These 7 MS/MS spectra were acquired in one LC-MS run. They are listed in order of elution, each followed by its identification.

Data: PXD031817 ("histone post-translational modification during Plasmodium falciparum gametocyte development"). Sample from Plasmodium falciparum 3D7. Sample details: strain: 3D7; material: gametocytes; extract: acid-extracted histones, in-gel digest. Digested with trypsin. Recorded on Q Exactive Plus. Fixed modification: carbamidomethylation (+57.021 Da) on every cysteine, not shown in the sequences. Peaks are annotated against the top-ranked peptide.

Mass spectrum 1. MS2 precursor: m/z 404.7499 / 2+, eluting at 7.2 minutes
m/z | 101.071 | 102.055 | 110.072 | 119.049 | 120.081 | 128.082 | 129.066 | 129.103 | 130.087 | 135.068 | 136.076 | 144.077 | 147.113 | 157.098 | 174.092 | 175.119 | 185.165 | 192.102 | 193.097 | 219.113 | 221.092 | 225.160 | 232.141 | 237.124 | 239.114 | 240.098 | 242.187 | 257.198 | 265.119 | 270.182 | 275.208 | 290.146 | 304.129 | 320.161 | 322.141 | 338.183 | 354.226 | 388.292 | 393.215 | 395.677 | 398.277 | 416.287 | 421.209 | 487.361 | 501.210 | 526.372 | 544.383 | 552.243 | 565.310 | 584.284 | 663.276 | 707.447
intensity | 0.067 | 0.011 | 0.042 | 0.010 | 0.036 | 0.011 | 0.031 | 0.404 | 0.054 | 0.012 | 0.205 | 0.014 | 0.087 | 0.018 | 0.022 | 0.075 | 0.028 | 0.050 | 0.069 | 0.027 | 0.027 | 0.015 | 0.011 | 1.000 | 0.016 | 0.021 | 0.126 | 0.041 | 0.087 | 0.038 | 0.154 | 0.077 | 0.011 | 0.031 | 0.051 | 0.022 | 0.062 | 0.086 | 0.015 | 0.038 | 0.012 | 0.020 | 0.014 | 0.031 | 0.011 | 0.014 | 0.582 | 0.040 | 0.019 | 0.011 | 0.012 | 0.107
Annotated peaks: a2 = 237.124, y5 = 544.383, y1-H2O = 129.103, Imm-Y = 136.076, y2 = 275.208, int(IK) = 242.187, y6 = 707.447, y1 = 147.113, b2 = 265.119, y3 = 388.292, int(YG-CO) = 193.097, y6²⁺ = 354.226, y1-NH3 = 130.087, b3 = 322.141, y2-H2O = 257.198, int(GVI) = 270.182, y4 = 487.361, int(YGV) = 320.161, int(YG) = 221.092, int(GV) = 157.098, a4 = 393.215, b4 = 421.209, int(GVIK) = 398.277, b3-H2O = 304.129
Proposed peptide: TYGVIKK - firm, 99%
Theoretical neutral mass: 807.4854 Da | Bond coverage: 6 of 6 | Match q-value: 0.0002 | Organism: Plasmodium falciparum

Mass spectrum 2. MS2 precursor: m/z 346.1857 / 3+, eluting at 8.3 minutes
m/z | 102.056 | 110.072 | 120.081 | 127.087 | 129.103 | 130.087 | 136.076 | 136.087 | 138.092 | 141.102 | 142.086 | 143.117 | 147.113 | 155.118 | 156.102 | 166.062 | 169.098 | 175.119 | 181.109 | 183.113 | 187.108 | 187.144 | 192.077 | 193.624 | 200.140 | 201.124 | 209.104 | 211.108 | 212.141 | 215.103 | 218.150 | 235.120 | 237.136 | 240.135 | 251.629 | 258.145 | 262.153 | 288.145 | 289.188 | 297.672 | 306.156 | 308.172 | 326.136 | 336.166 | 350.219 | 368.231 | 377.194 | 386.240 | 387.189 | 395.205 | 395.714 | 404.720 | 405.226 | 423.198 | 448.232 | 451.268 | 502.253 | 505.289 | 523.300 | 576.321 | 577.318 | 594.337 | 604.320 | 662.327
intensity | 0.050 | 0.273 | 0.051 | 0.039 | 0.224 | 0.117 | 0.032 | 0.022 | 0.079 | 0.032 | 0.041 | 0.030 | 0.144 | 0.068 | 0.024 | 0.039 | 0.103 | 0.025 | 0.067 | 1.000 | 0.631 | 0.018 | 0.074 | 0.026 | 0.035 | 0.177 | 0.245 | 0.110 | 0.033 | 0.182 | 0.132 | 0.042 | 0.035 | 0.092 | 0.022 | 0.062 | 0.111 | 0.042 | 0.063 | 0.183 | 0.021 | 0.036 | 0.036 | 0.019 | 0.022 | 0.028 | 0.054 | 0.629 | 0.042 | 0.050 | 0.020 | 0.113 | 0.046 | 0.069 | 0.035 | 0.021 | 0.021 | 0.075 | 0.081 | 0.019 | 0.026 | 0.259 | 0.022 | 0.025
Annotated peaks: y4 = 386.240, Imm-H = 110.072, y6 = 594.337, y1-H2O = 129.103, y6²⁺ = 297.672, a2 = 201.124, y1 = 147.113, y2 = 218.150, y1-NH3 = 130.087, y8²⁺ = 404.720, y5²⁺ = 262.153, b2-H2O = 211.108, int(PAA) = 240.135, y5 = 523.300, int(DVAH) = 423.198, y3 = 289.188, int(AHPA) = 377.194, a1 = 102.056, int(VAHP) = 405.226, b3-H2O = 326.136, int(VAH) = 308.172, y2-H2O = 200.140, y4-H2O = 368.231, y4²⁺ = 193.624, int(AHP) = 306.156, y8-H2O²⁺ = 395.714
Proposed peptide: EVDVAHPAAK - firm, 99%
Theoretical neutral mass: 1035.5349 Da | Bond coverage: 7 of 9 | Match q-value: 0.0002 | Organism: Plasmodium falciparum

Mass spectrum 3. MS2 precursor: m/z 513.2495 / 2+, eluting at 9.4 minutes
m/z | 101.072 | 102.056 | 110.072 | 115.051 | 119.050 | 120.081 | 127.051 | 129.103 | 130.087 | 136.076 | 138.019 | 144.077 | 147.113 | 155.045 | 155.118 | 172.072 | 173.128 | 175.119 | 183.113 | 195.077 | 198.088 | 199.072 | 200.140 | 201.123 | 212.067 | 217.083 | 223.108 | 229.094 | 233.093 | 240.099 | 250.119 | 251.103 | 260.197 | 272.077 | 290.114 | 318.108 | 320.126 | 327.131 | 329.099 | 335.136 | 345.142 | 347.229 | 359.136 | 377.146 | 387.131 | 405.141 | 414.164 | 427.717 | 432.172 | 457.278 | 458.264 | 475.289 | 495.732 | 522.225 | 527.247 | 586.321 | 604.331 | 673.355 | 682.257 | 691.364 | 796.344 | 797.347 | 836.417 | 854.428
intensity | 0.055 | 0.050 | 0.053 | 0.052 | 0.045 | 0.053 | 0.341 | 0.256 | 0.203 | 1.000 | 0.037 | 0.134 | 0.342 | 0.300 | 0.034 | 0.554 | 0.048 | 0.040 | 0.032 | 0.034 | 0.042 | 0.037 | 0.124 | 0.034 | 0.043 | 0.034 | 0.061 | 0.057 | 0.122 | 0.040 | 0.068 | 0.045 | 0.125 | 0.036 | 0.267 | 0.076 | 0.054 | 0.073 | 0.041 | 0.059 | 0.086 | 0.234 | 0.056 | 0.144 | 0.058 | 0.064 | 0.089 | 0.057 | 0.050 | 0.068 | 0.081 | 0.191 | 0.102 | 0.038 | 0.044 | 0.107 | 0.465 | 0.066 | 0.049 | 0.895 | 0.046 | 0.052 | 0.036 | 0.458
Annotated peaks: Imm-Y = 136.076, y6 = 691.364, b2 = 172.072, y5 = 604.331, y7 = 854.428, y1 = 147.113, b2-NH3 = 155.045, y1-H2O = 129.103, y3 = 347.229, y1-NH3 = 130.087, y4 = 475.289, a2 = 144.077, y2 = 260.197, int(YS-H2O) = 233.093, y5-H2O = 586.321, int(SEQ) = 345.142, y4-NH3 = 458.264, b3-NH3 = 318.108, int(SEQ-H2O) = 327.131, y4-H2O = 457.278, y6-H2O = 673.355, b4-NH3 = 405.141, int(YS-CO) = 223.108, b3 = 335.136, y7²⁺ = 427.717, Imm-Q = 101.072, int(SEQS) = 432.172, Imm-E = 102.056, int(SI-CO) = 173.128, int(YS) = 251.103, int(SE-H2O) = 199.072, y7-H2O = 836.417, int(SI) = 201.123, int(SE) = 217.083, int(SI-H2O) = 183.113
Proposed peptide: GNYSEQSIK - firm, 99%
Theoretical neutral mass: 1024.4825 Da | Bond coverage: 7 of 8 | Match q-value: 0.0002 | Organism: Plasmodium falciparum

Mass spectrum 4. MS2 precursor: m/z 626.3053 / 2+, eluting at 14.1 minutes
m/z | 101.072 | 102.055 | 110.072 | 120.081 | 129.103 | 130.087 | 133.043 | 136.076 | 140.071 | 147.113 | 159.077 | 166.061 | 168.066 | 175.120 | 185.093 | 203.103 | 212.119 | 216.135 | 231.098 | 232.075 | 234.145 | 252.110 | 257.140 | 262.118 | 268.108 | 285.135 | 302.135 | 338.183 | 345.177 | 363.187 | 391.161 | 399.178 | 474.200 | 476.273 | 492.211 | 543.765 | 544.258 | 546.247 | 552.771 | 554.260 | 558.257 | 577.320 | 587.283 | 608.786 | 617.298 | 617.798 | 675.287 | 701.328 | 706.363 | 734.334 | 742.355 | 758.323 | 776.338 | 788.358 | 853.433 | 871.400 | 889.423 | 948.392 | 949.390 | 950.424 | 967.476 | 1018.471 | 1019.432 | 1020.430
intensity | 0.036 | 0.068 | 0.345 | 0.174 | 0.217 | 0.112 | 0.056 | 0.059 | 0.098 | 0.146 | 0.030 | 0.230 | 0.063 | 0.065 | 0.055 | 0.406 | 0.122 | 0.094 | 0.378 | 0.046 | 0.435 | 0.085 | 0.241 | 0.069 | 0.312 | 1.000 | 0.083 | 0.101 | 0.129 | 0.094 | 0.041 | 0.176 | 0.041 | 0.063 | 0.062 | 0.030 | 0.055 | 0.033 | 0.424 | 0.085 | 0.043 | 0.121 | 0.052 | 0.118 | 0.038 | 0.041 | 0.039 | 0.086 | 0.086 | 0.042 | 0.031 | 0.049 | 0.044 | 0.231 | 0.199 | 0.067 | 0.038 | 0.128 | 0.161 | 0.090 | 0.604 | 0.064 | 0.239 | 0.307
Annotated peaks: b2 = 285.135, y8 = 967.476, y2 = 234.145, y9²⁺ = 552.771, int(ET-CO) = 203.103, int(ET) = 231.098, Imm-H = 110.072, a2 = 257.140, y1-H2O = 129.103, y7 = 853.433, b3 = 399.178, Imm-F = 120.081, y1 = 147.113, y3-H2O = 345.177, y5 = 577.320, y1-NH3 = 130.087, y3 = 363.187, y2-H2O = 216.135, y6 = 706.363, int(HN) = 252.110, int(NF) = 262.118, Imm-E = 102.055, b8 = 1018.471, y4 = 476.273, int(NFET) = 492.211, y9-NH3²⁺ = 544.258, b6-H2O = 758.323, b6 = 776.338, precursor-NH3²⁺ = 617.798, int(NFE) = 391.161, b5 = 675.287, precursor-H2O²⁺ = 617.298, b7 = 889.423, b4 = 546.247, y9-H2O²⁺ = 543.765
Proposed peptide: FHNFETLESK - firm, 99%
Theoretical neutral mass: 1250.5932 Da | Bond coverage: 9 of 9 | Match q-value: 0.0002 | Organism: Plasmodium falciparum

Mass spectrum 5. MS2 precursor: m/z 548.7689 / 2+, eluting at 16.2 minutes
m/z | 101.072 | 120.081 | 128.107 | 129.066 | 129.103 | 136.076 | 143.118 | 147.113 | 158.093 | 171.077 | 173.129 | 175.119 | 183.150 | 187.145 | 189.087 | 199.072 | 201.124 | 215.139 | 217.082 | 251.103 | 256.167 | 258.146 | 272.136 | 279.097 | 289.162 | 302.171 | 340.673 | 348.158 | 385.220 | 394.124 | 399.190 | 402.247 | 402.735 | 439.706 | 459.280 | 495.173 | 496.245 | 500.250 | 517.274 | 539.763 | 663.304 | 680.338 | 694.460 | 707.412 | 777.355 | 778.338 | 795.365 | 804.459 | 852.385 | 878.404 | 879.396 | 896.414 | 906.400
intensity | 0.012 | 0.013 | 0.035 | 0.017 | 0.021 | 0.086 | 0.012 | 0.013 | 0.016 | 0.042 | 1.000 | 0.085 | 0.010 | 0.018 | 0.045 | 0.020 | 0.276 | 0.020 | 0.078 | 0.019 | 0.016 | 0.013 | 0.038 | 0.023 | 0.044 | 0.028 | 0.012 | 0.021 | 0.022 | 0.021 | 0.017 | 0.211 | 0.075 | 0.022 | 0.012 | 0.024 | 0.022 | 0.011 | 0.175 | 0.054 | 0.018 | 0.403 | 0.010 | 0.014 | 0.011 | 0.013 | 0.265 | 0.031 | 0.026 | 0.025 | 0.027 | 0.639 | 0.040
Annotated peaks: a2 = 173.129, y7 = 896.414, y5 = 680.338, b2 = 201.124, y6 = 795.365, y3 = 402.247, y4 = 517.274, Imm-Y = 136.076, y1 = 175.119, int(TD) = 217.082, precursor-H2O²⁺ = 539.763, int(TD-CO) = 189.087, y2 = 289.162, y2-NH3 = 272.136, b3 = 302.171, y7-H2O = 878.404, int(TDYD) = 495.173, int(DY) = 279.097, y8-H2O²⁺ = 496.245, y3-NH3 = 385.220, y7-H2O²⁺ = 439.706, int(DYD) = 394.124, int(TD-H2O) = 199.072, int(LT) = 215.139, int(DY-CO) = 251.103, int(LT-CO) = 187.145, b4-H2O = 399.190, y1-NH3 = 158.093, y6-NH3 = 778.338, y5²⁺ = 340.673, y4-NH3 = 500.250, y6-H2O = 777.355
Proposed peptide: SLTDYDINR - firm, 99%
Theoretical neutral mass: 1095.5197 Da | Bond coverage: 7 of 8 | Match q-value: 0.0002 | Organism: Plasmodium falciparum

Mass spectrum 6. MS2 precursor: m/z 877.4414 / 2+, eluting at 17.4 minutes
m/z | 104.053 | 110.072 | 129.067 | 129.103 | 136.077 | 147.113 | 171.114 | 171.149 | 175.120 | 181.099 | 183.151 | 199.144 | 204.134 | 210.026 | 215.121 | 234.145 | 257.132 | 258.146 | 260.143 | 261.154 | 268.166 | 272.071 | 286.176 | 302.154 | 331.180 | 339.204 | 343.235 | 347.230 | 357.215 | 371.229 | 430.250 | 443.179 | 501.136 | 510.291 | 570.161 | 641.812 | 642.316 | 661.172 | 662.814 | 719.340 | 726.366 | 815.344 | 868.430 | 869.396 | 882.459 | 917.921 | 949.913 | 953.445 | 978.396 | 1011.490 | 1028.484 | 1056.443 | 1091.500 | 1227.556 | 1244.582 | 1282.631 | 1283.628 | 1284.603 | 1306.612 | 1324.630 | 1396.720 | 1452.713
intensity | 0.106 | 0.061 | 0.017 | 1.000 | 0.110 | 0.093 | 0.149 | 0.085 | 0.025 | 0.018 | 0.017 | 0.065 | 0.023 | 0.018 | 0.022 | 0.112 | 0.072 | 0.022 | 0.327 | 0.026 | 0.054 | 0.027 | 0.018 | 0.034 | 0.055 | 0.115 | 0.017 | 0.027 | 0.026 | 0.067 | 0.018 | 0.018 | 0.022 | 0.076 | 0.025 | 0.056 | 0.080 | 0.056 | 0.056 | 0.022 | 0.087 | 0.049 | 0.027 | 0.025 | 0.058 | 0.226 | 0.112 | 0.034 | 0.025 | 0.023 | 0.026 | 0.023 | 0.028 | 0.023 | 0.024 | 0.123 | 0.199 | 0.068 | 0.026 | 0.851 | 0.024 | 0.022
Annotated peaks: y1-H2O = 129.103, y12 = 1324.630, b2 = 171.114, y2 = 234.145, Imm-Y = 136.077, Imm-M = 104.053, y1 = 147.113, y6 = 726.366, y4 = 510.291, y8 = 882.459, y12²⁺ = 662.814, int(AMK) = 331.180, b3 = 302.154, y3 = 347.230, precursor-H2O²⁺ = 868.430, y12-H2O = 1306.612, b12 = 1244.582, y11 = 1227.556, y9 = 1011.490, y13 = 1452.713, b4 = 430.250, int(PSEE) = 443.179
Proposed peptide: VAMKPSEEGVSEYLSK - firm, 99%
Theoretical neutral mass: 1752.8604 Da | Bond coverage: 11 of 15 | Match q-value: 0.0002 | Organism: Plasmodium falciparum

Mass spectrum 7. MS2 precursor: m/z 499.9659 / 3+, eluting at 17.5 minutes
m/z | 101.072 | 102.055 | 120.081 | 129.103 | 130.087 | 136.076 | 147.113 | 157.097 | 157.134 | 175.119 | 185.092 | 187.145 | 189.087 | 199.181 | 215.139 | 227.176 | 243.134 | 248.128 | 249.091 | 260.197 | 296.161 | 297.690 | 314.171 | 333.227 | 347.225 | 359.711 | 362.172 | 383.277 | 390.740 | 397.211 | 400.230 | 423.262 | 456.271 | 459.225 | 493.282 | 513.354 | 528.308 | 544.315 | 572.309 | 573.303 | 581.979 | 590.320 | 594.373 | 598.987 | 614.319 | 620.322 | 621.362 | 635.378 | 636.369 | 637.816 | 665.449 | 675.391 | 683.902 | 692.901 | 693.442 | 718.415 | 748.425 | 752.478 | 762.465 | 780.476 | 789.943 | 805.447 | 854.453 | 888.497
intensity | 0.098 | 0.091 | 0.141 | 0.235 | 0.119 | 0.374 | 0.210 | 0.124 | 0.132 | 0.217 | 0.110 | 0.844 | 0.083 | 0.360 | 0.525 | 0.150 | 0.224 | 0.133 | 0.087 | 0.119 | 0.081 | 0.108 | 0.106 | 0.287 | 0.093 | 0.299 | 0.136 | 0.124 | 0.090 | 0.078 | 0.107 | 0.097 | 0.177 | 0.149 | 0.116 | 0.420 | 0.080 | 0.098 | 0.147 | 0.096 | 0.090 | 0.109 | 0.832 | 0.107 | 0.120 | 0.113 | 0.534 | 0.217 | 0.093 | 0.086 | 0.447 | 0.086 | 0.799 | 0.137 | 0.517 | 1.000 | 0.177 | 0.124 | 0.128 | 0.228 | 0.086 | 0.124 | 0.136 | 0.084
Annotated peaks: y6 = 718.415, b5 = 594.373, y12-H2O²⁺ = 683.902, y5 = 621.362, b6 = 693.442, a6 = 665.449, Imm-Y = 136.076, a2 = 199.181, y6²⁺ = 359.711, y1-H2O = 129.103, b7 = 780.476, y1 = 147.113, b2 = 227.176, int(PPTY) = 459.225, int(PPTYI) = 572.309, y12²⁺ = 692.901, int(PTY) = 362.172, b7-H2O = 762.465, y7 = 805.447, b3 = 383.277, a7 = 752.478, int(SP-CO) = 157.097, y1-NH3 = 130.087, y2 = 260.197, int(SP) = 185.092, b5²⁺ = 297.690, y3 = 423.262, b6²⁺ = 347.225, b7²⁺ = 390.740, int(PPT) = 296.161
Proposed peptide: ILRPNVSPPTYIK - firm, 99%
Theoretical neutral mass: 1496.8715 Da | Bond coverage: 10 of 12 | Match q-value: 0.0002 | Organism: Plasmodium falciparum